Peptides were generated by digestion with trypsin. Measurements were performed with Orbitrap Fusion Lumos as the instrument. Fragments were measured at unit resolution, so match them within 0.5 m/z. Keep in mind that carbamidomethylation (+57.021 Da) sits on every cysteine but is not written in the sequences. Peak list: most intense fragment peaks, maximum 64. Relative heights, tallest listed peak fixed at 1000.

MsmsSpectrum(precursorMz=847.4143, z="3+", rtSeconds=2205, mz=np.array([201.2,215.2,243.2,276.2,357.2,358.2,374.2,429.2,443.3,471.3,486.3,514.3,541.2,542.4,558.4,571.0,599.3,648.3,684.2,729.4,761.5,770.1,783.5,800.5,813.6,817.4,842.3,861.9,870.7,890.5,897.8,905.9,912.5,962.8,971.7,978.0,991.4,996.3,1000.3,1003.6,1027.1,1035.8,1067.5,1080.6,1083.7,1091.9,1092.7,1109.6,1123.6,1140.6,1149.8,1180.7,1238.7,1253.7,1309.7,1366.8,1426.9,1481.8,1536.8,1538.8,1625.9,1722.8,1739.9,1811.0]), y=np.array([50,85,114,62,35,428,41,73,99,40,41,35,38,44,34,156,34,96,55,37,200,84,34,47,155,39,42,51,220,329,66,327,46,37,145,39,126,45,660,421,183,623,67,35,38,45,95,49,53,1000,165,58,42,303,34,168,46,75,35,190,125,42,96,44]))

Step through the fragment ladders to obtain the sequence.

Precursor record: m/z 847.4143 | charge 3+ | neutral mass 2539.221 Da.

Series: y; read from: C-terminus; start: water plus a proton (19.018):
y2 276.2: +257.2 = a mass that would fit A + W, or C(+57.02) + P, or E + K/Q, or R + T
y(n) 648.3: +372.1 = a mass that would fit W + W
y(n) 761.5: +113.2 = L/I
y(n) 890.5: +129.0 = E
y(n) 1003.6: +113.1 = L/I
y(n) 1140.6: +137.0 = H
y(n) 1253.7: +113.1 = L/I
y(n) 1366.8: +113.1 = L/I
y(n) 1481.8: +115.0 = D
y(n) 1538.8: +57.0 = G
y(n) 1625.9: +87.1 = S
y(n) 1739.9: +114.0 = N
y(n) 1811.0: +71.1 = A
Subtract the last y ion from the whole peptide (MH+): 729.2 = a gap, left open

b ladder from the N-terminus, baseline proton = 1.007:
b2 243.2: +242.2 = a mass that would fit E + L/I, or K/Q + N
b3 358.2: +115.0 = D
b4 471.3: +113.1 = L/I
b5 542.4: +71.1 = A
b6 599.3: +56.9 = G

The complement of y 1811.0 lies 130.9 from b 599.3: M

So far the sequence reads <gap 242.2>DLAGMANSGDLLHLEL<gap 372.1><gap 257.2>, with masses in place of the unread parts. L = Leu or Ile.

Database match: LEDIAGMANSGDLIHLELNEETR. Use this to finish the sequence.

LE weighs 242.127, for the gap of 242.2.
NEE weighs 372.128, for the gap of 372.1.
TR weighs 257.149, for the gap of 257.2.
Peptide mass: 2539.222 Da (calculated).

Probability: 0.99
Peak annotations:
215.2,a2
243.2,b2
276.2,y2
358.2,b3
443.3,a4
471.3,b4
514.3,a5
542.4,b5
571.0,y9^2
599.3,b6
648.3,y5
684.2,y11^2
761.5,y6
770.1,y13^2
783.5,b8-H2O
813.6,y14^2
870.7,y15^2
890.5,y7
905.9,y16^2
971.7,y17^2
991.4,y18-H2O^2 or y18-NH3^2
1000.3,y18^2
1003.6,y8
1035.8,y19^2
1123.6,y9-NH3
1140.6,y9
1149.8,y21^2
1253.7,y10
1366.8,y11
1481.8,y12
1538.8,y13
1625.9,y14
1722.8,y15-NH3
1739.9,y15
1811.0,y16